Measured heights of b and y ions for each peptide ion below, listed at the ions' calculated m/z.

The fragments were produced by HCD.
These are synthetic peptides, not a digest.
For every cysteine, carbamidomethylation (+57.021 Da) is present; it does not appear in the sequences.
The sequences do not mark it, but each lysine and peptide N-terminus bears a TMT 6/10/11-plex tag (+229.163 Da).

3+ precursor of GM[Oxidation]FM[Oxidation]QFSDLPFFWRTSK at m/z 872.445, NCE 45
1759.937 | 5 [y12]
1612.869 | 9 [y11]
1525.836 | 4 [y10]
1410.810 | 22 [y9]
1297.725 | 61 [y8]
1200.673 | 14 [y7]
944.501 | 6 [y13^2]
906.536 | 14 [y5]
880.472 | 14 [y12^2]
856.389 | 5 [b5]
806.938 | 3 [y11^2]
763.422 | 11 [y10^2]
720.457 | 8 [y4]
705.908 | 100 [y9^2]
649.366 | 51 [y8^2]
600.840 | 5 [y7^2]
581.295 | 24 [b3]
564.355 | 89 [y3]
527.306 | 8 [y6^2]
453.772 | 9 [y5^2]
434.227 | 24 [b2]
376.276 | 67 [y1]
360.732 | 4 [y4^2]
287.192 | 88 [b1]

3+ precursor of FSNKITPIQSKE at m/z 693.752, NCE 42
1359.840 | 3 [b8]
1149.703 | 12 [b6]
1144.677 | 11 [y8]
1048.656 | 19 [b5]
1031.593 | 33 [y7]
966.598 | 3 [b11^2]
935.571 | 26 [b4]
930.546 | 100 [y6]
852.009 | 6 [y11^2]
833.493 | 16 [y5]
751.471 | 8 [y9^2]
744.453 | 8 [b9^2]
720.409 | 49 [y4]
680.424 | 12 [b8^2]
623.882 | 5 [b7^2]
592.350 | 45 [y3]
578.314 | 19 [b3]
575.355 | 55 [b6^2]
524.831 | 40 [b5^2]
505.318 | 26 [y2]
468.289 | 65 [b4^2]
464.271 | 15 [b2]
377.239 | 22 [b1]

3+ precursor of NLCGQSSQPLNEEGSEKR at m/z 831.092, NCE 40
1689.860 | 5 [y13]
1602.828 | 4 [y12]
1387.738 | 63 [y10]
1290.685 | 12 [y9]
1177.601 | 32 [y8]
1104.531 | 36 [b8]
1074.531 | 5 [y17^2]
1063.558 | 13 [y7]
976.472 | 33 [b7]
937.974 | 5 [y15^2]
934.516 | 18 [y6]
889.440 | 34 [b6]
845.434 | 8 [y13^2]
805.473 | 30 [y5]
802.408 | 61 [b5]
801.918 | 4 [y12^2]
694.373 | 30 [y10^2]
674.349 | 43 [b4]
645.846 | 4 [y9^2]
617.328 | 73 [b3]
532.377 | 31 [y2]
467.761 | 9 [y6^2]
457.297 | 59 [b2]
403.240 | 22 [y5^2]
344.213 | 100 [b1]
331.213 | 5 [y3^2]
266.692 | 29 [y2^2]
175.119 | 53 [y1]

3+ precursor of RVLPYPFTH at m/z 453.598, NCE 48
858.540 | 9 [b5]
695.477 | 6 [b4]
598.424 | 14 [b3]
501.246 | 2 [y4]
485.340 | 8 [b2]
478.300 | 4 [b6^2]
429.774 | 16 [b5^2]
404.193 | 2 [y3]
386.271 | 19 [b1]
348.242 | 42 [b4^2]
299.716 | 30 [b3^2]
257.124 | 11 [y2]
243.174 | 12 [b2^2]
193.639 | 29 [b1^2]
156.077 | 100 [y1]